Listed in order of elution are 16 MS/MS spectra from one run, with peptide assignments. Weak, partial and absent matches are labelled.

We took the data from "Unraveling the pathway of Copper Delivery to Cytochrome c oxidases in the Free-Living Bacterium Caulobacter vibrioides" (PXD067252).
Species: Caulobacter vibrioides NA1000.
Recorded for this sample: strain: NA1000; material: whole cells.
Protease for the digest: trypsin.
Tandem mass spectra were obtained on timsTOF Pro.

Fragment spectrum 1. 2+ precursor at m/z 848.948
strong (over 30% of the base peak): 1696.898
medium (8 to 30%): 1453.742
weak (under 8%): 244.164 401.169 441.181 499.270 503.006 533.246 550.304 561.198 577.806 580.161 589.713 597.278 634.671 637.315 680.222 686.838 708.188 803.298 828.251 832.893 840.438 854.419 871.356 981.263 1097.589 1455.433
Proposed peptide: TAANNKGPTVVERDPK, probability 60%
Peak identities:
y2+	244.164
p-NH3++	840.438
y10+	1097.589
b14+	1453.742
p+	1696.898

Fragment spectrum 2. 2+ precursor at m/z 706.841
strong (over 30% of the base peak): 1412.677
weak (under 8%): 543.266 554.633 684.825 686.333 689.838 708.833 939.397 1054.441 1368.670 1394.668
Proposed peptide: TPEPERDNDAIR, probability 60%
Peak identities:
y9++	543.266
b9+	1054.441
p+	1412.677

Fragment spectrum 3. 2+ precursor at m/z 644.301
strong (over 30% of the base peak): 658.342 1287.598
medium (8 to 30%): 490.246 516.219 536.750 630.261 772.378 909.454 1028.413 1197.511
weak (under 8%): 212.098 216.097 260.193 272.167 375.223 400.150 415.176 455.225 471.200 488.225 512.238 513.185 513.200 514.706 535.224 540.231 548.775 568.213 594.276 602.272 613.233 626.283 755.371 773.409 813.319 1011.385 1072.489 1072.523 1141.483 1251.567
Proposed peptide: TNYHNPADDLK, probability 99%
Peak identities:
b2+	216.097
y2+	260.193
y3+	375.223
y8++	455.225
a4+	488.225
y4+	490.246
b9++	514.706
b4+	516.219
y9++	536.750
b5-NH3+	613.233
b5+	630.261
y6+	658.342
y7-NH3+	755.371
y7+	772.378
y8+	909.454
b9-NH3+	1011.385
b9+	1028.413
y9+	1072.489
b10+	1141.483
p+	1287.598

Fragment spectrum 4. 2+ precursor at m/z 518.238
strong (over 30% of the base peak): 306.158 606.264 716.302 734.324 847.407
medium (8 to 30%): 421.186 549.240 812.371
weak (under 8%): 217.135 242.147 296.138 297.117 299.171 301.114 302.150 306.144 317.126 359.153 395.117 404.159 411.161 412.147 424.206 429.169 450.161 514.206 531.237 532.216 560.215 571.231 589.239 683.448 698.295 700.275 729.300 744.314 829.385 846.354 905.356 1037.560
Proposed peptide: GMIQGQDMR, probability 99%
Peak identities:
internal-IQ	242.147
internal-IQG	299.171
internal-GQD	301.114
b3+	302.150
y2+	306.158
y6-NH3++	359.153
y3-NH3+	404.159
y3+	421.186
y7++	424.206
internal-QGQD	429.169
y4-H2O+	531.237
y4-NH3+	532.216
y4+	549.240
y5-NH3+	589.239
y5+	606.264
y6-H2O+	716.302
y6+	734.324
y7-H2O+	829.385
y7+	847.407

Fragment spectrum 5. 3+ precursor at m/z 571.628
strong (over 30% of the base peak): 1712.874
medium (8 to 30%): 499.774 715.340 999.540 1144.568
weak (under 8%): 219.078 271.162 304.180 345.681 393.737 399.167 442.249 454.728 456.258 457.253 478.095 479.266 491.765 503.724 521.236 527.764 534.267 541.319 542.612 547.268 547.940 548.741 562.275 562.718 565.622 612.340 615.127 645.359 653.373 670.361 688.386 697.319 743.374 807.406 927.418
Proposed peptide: ARLDSGDPDVEAGVRR, probability 90%
Peak identities:
y5-NH3++	271.162
y7++	393.737
y8-H2O++	442.249
b4+	456.258
y9++	499.774
y5-NH3+	541.319
p-H2O+++	565.622
y6-NH3+	670.361
b7-H2O+	697.319
b7+	715.340
y14++	743.374
b9+	927.418
p+	1712.874

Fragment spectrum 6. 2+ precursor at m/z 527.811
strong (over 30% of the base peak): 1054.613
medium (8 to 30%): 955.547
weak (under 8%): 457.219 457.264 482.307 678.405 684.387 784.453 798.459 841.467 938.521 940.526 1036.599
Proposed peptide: VPYGRPLPR, probability 90%
Peak identities:
y4+	482.307
y6-NH3+	678.405
internal-PYGRPL	684.387
y7-NH3+	841.467
y8-NH3+	938.521
y8+	955.547
p+	1054.613

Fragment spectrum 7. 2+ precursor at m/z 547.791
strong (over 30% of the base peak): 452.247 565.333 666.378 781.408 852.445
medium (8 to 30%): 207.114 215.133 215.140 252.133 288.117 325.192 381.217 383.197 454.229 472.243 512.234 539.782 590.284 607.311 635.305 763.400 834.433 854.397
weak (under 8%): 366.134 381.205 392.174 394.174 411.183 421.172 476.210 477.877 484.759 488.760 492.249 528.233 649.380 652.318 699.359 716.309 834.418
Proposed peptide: ELADTLAYAK, probability 99%
Peak identities:
a2+	215.140
internal-ADT	288.117
y3+	381.217
b4-H2O+	411.183
y4+	452.247
b5-H2O+	512.234
y5+	565.333
y6+	666.378
y7-H2O+	763.400
y7+	781.408
y8-H2O+	834.433
y8+	852.445

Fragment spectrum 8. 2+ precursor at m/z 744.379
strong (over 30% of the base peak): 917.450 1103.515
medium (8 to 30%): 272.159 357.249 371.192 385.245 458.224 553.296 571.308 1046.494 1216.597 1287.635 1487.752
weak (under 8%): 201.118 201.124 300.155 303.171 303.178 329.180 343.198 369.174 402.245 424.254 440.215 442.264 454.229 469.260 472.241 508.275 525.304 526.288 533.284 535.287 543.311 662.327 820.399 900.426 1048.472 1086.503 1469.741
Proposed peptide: TVAIGEPSAEMVQR, probability 99%
Peak identities:
b2+	201.124
b3+	272.159
internal-IGE	300.155
y2+	303.178
a4+	357.249
internal-AIGE	371.192
b4+	385.245
y3+	402.245
b5-H2O+	424.254
b5+	442.264
y4+	533.284
a6+	543.311
b6-H2O+	553.296
b6+	571.308
y5+	662.327
y7+	820.399
y8-NH3+	900.426
y8+	917.450
y9+	1046.494
b11+	1086.503
y10+	1103.515
y11+	1216.597
y12+	1287.635
p+	1487.752

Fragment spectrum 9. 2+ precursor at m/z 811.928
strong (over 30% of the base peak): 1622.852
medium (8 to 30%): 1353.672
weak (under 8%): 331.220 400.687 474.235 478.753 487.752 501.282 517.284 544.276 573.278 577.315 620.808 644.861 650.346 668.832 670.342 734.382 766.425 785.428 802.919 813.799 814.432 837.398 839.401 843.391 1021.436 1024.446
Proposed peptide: GVLPPGELEVDADRR, probability 90%
Peak identities:
y2+	331.220
y4+	517.284
b7+	650.346
y12-NH3++	668.832
p-H2O++	802.919
y7-NH3+	843.391
y12+	1353.672
p+	1622.852

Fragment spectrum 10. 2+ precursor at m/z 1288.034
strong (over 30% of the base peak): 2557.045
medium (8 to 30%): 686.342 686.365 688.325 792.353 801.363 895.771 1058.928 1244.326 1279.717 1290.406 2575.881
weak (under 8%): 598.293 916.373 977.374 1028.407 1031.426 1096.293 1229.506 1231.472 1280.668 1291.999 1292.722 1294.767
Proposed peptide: EQTTHDEADAMAMIDDDPSTEPR, probability 60%
Peak identities:
y6+	686.342
y7+	801.363
b19-H2O++	1028.407
y9+	1031.426

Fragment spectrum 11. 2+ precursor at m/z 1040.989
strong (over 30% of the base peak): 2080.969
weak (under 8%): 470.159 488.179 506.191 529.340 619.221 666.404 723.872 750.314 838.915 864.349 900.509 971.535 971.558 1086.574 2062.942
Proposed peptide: ASMDTMINMDAPHHLQLR, probability 90%
Peak identities:
b5-H2O+	488.179
b5+	506.191
y4+	529.340
b6-H2O+	619.221
y5+	666.404
b7+	750.314
y14++	838.915
b8+	864.349
y7+	900.509
y8+	971.558
y9+	1086.574
p+	2080.969

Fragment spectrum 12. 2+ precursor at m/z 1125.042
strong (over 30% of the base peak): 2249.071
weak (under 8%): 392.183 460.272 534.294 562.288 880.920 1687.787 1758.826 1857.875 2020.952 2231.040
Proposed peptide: LDYVAPMNQEHAFC[Carbamidomethyl]LAIEK, probability 90%
Peak identities:
b3+	392.183
y4+	460.272
a5+	534.294
b5+	562.288
y14+	1687.787
y15+	1758.826
y16+	1857.875
y17+	2020.952
p+	2249.071

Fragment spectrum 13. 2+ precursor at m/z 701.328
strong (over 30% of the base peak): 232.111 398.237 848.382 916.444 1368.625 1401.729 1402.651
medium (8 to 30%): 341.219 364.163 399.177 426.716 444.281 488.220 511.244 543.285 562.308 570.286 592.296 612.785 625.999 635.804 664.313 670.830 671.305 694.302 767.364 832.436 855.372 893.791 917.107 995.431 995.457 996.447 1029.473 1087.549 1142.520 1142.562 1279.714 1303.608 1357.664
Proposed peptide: C[Carbamidomethyl]VLDFYC[Carbamidomethyl]PSLK, probability 90%
Peak identities:
a2+	232.111
y4+	444.281
b4+	488.220
y6+	767.364
y8+	1029.473
y9+	1142.562

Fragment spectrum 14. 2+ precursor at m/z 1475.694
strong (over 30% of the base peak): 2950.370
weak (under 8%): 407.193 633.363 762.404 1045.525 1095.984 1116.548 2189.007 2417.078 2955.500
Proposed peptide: VLSSFVEPGEAPGQGTIVC[Carbamidomethyl]DEEEIMEK, probability 60%
Peak identities:
y3+	407.193
b6+	633.363
b7+	762.404
b10+	1045.525
b11+	1116.548
y20+	2189.007
y22+	2417.078
p+	2950.370

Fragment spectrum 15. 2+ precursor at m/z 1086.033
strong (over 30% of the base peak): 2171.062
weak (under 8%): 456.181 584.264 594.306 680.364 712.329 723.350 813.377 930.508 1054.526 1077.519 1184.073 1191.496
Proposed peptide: KYEYGATPAPAIWEFWNK, probability 80%; KYEFGSTPAPAIWEFWNK, probability 10%
Another sequence also explains some of the peaks.
Peak identities for the leading candidate:
b4+	584.264
y4+	594.306
b6+	712.329
y5+	723.350
b7+	813.377
p-NH3++	1077.519
p+	2171.062

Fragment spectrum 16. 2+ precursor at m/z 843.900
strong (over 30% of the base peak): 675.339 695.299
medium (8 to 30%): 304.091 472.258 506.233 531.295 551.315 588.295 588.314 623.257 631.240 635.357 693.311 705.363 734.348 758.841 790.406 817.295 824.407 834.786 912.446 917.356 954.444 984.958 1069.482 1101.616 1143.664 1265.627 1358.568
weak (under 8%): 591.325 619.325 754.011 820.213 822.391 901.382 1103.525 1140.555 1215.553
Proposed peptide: GLLGMFDMFSGGAVER, probability 90%
Peak identities:
b5+	472.258
y5+	531.295
y6+	588.314
b6+	619.325
y7+	675.339
y13-H2O++	693.311
b7+	734.348
y14++	758.841
y11+	1215.553